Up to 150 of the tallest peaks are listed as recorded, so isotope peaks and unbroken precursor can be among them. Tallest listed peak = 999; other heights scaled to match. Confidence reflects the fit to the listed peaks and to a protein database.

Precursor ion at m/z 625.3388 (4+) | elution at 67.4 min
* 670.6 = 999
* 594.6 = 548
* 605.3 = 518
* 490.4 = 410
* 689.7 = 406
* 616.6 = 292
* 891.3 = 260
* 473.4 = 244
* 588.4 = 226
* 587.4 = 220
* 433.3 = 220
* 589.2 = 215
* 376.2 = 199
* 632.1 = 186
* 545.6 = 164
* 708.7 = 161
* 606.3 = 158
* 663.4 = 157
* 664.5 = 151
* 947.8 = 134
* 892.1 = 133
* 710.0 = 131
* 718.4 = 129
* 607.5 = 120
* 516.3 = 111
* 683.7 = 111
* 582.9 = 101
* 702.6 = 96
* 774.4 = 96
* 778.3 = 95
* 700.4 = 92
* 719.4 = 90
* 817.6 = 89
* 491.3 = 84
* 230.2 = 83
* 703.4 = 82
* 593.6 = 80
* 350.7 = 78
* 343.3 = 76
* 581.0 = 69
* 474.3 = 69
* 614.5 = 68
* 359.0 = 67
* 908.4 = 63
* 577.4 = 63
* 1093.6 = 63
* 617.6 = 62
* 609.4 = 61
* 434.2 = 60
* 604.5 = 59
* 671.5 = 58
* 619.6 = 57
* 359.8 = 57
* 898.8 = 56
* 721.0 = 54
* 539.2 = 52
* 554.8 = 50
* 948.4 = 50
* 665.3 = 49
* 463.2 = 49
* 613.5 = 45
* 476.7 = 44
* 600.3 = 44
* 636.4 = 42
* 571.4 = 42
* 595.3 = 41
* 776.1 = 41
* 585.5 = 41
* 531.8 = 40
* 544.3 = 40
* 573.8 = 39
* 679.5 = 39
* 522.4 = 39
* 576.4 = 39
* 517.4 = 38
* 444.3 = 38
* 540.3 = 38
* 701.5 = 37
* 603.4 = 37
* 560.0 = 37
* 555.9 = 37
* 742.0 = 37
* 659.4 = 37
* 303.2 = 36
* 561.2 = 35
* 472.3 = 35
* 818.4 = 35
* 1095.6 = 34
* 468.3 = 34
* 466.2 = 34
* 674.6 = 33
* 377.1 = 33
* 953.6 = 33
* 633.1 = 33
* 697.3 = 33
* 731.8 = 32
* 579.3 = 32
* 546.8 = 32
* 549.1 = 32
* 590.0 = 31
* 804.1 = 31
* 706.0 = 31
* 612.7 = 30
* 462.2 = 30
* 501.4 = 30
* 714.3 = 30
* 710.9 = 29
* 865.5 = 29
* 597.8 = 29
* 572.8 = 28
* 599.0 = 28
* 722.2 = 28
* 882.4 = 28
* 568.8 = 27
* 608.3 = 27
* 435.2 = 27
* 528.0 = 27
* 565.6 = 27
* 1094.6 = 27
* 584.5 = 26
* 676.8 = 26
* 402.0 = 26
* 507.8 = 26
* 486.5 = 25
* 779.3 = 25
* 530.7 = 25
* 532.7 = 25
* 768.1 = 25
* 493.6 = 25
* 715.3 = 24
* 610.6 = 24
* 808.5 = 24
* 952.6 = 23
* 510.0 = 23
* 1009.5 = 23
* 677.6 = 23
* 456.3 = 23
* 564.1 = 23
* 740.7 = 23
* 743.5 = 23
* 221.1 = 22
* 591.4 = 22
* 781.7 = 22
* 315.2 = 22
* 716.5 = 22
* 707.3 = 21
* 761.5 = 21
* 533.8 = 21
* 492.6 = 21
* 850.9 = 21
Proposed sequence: DK[+229.1629]TEDENK[+229.1629]QSFLDGGK[+229.1629] [0.99]
Elemental formula: C99[13C]12H179N24[15N]3O37
Monoisotopic mass: 2497.3269 Da
Matched intensity: 45%
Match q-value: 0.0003
Source protein: Torsin-1A-interacting protein 2 (TOR1AIP2, Q8NFQ8)
Protein positions: 84-99
Observed mass: 2497.326 Da
Order not fixed by the main ion series: D1-K8
What each peak is: 376.2 is y1, 377.1 is y1 iso1, 433.3 is y2, 434.2 is y2 iso1, 490.4 is y3, 491.3 is y3 iso1, 516.3 is b9^3+, 545.6 is b10^3+, 587.4 is y4-H2O, 594.6 is b11^3+, 605.3 is y4, 606.3 is y4 iso1, 632.1 is b12^3+, 670.6 is b13^3+, 689.7 is b14^3+, 700.4 is y5-H2O, 701.5 is y5-H2O iso1, 710.0 is b8^2+, 718.4 is y5, 817.6 is b10^2+, 865.5 is y6, 891.3 is b11^2+, 947.8 is b12^2+, 952.6 is y7

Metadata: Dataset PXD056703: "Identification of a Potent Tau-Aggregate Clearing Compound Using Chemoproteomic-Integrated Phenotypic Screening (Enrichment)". Sample: Homo sapiens. Experimental condition: strain: SH-SY5Y; material: cell lysate; extract: streptavidin enrichment of probe-labelled proteins. The proteins had been digested by trypsin. MS2 spectra: CID, acquired on Orbitrap Fusion Lumos. Fragment masses are of low resolution, good to about 0.5 m/z.